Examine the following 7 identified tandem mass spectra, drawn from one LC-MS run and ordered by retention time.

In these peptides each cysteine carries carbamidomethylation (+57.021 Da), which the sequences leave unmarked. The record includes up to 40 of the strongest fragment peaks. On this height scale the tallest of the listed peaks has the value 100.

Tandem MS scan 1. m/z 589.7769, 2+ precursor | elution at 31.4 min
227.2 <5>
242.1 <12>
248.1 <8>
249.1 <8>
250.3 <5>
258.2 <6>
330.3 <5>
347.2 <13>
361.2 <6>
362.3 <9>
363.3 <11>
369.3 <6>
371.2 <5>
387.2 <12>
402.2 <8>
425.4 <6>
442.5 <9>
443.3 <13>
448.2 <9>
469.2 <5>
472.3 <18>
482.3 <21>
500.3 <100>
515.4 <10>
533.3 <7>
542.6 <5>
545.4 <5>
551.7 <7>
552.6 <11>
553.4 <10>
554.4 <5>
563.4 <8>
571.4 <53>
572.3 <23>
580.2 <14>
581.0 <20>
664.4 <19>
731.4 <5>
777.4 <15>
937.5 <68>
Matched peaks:
361.2  y3+
448.2  y4+
563.4  y5+
664.4  y6+
777.4  y7+
937.5  y8+
469.2  y8++
533.3  y9++
242.1  b2+
402.2  b3+
515.4  b4+
731.4  b6+
545.4  y5-H2O+
581.0  p-H2O++
Suggested sequence: LQCLTDSGER
Reliability: 99%
Runners-up: none close
Share of listed intensity explained: 34% | Protein: Uncharacterized protein YxiK (yxiK, P42302) | Neutral mass: 1177.539 Da

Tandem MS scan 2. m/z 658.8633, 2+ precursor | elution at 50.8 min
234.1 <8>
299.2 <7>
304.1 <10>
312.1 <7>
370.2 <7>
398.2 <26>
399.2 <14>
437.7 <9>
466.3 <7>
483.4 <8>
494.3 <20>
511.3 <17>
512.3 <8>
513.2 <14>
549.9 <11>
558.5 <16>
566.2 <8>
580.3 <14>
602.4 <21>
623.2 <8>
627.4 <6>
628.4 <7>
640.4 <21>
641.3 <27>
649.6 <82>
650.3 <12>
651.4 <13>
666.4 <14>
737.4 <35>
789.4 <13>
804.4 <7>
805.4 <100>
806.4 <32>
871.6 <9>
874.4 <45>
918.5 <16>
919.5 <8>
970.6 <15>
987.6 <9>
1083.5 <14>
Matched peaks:
234.1  y2+
666.4  y6+
737.4  y7+
874.4  y8+
437.7  y8++
987.6  y9+
494.3  y9++
602.4  y11++
580.3  b5+
651.4  b6+
871.6  b8+
1083.5  b10+
549.9  y10-H2O++
312.1  b3-H2O+
970.6  b9+ or y9-NH3+
649.6  p-H2O++
Suggested sequence: LSELHAGYVISK
Reliability: 99%
Runners-up: none close
Share of listed intensity explained: 45% | Protein: Uncharacterized UDP-glucosyltransferase YdhE (ydhE, O05496) | Neutral mass: 1315.712 Da

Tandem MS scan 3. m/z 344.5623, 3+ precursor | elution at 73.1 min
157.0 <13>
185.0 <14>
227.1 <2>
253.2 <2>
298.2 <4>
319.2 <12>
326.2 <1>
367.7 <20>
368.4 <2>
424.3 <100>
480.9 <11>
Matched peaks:
319.2  y5++
367.7  y6++
424.3  y7++
480.9  y8++
185.0  b2+
298.2  b3+
157.0  a2+ or y1-H2O+
Suggested sequence: ALLPHVLLR
Reliability: 99%
Runners-up: none close
Share of listed intensity explained: 96% | Protein: Probable inactive metalloprotease YmfF (ymfF, O31764) | Neutral mass: 1030.665 Da

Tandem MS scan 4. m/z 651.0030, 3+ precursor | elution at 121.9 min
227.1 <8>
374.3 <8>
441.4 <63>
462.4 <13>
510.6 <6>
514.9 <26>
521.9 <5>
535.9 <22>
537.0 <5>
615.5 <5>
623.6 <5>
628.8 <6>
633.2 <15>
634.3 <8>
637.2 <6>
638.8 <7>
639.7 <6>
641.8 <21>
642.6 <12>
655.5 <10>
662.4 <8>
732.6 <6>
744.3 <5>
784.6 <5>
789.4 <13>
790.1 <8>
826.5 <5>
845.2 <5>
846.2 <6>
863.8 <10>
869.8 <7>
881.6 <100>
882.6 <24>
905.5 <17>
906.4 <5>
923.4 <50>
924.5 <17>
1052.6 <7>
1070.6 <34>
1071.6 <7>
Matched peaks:
374.3  y3+
655.5  y6+
784.6  y7+
881.6  y8+
441.4  y8++
514.9  y9++
662.4  b6+
923.4  b9+
462.4  b9++
1070.6  b10+
535.9  b10++
789.4  b15++
846.2  b16++
905.5  b9-H2O+
1052.6  b10-H2O+
882.6  y8+ M+1
906.4  b9-H2O+ M+1
924.5  b9+ M+1
1071.6  b10+ M+1
Suggested sequence: FQGTEVGGFFPEPAILNK
Reliability: 90%
Runners-up: none close
Share of listed intensity explained: 73% | Protein: Inosose dehydratase (iolE, P42416) | Neutral mass: 1949.987 Da

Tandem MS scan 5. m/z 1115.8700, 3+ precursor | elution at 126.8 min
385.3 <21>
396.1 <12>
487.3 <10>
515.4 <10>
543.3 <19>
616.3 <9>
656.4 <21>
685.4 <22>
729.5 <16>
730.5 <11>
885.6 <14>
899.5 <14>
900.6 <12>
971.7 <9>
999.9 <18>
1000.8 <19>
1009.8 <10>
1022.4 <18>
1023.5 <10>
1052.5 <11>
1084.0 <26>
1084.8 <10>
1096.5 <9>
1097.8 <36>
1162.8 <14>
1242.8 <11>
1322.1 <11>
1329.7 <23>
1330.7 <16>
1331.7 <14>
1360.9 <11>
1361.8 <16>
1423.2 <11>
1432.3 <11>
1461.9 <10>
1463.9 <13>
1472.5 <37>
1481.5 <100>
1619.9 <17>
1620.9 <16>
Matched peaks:
385.3  y3+
685.4  y6+
885.6  y8+
1242.8  y11+
1329.7  y12+
1162.8  y20++
1022.4  b8+
1052.5  b17++
1481.5  b25++
1322.1  b22-H2O++
1472.5  b25-H2O++
1023.5  b8+ M+1
1330.7  y12+ M+1
Suggested sequence: VKWDQTYTPDDYVYEISQDNSLSNVPLR
Reliability: 90%
Runners-up: none close
Share of listed intensity explained: 44% | Protein: D-alanyl-D-alanine carboxypeptidase DacA (dacA, P08750) | Neutral mass: 3344.588 Da

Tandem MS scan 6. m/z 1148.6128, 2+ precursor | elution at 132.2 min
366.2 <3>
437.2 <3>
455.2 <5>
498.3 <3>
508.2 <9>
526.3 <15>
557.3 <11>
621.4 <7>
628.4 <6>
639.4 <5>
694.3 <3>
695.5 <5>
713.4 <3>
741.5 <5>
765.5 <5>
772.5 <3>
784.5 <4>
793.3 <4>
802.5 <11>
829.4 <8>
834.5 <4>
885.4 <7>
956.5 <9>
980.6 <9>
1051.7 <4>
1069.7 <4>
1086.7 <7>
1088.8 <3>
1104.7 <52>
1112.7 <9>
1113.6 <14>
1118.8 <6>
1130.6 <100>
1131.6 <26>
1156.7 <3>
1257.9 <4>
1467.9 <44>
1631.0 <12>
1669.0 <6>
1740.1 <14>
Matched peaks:
557.3  y4+
628.4  y5+
741.5  y6+
1069.7  y9+
1156.7  y10+
1257.9  y11+
1467.9  y13+
1631.0  y14+
829.4  b7+
1669.0  b15+
1740.1  b16+
1051.7  y9-H2O+
1112.7  a10+
Suggested sequence: FGYVAQYPLTSTQVLAPVWR
Reliability: 90%
Runners-up: none close
Share of listed intensity explained: 29% | Protein: Two-component system WalR/WalK regulatory protein YycI (yycI, Q45612) | Neutral mass: 2295.211 Da

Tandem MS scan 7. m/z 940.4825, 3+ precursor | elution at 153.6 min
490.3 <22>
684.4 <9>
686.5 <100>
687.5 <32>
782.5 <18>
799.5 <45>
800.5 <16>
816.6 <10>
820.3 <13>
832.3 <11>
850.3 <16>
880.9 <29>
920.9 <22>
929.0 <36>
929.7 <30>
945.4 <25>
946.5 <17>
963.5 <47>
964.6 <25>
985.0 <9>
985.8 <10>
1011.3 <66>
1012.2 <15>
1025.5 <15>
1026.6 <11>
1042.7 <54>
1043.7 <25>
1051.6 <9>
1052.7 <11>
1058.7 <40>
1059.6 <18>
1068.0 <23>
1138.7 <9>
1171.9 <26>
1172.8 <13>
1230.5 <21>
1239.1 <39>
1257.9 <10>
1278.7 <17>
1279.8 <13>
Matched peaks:
490.3  y5+
686.5  y7+
799.5  y8+
1042.7  y10+
929.0  y17++
985.8  y18++
1239.1  y22++
850.3  b7+
963.5  b8+
1278.7  b11+
1011.3  b17++
1068.0  b18++
1025.5  y10-NH3+
1138.7  y11-NH3+
945.4  b8-H2O+
1058.7  b18-H2O++
782.5  b13++ or y8-NH3+
880.9  y16++ or b15-H2O++
687.5  y7+ M+1
800.5  y8+ M+1
964.6  b8+ M+1
1026.6  y10-NH3+ M+1
1043.7  y10+ M+1
1279.8  b11+ M+1
Suggested sequence: ETLPDYMIPAFWVTLNELPVTANGK
Reliability: 90%
Runners-up: none close
Share of listed intensity explained: 75% | Neutral mass: 2818.426 Da

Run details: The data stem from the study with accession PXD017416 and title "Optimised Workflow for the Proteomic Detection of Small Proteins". Organism: Bacillus subtilis subsp. subtilis str. 168. Experimental condition: strain: 168 trp+; material: cells; extract: trypsin digest; method: LTQ Orbitrap Elite, CID. Enzyme: trypsin. Fragmentation was carried out by CID. Fragment tolerance: 0.5 m/z.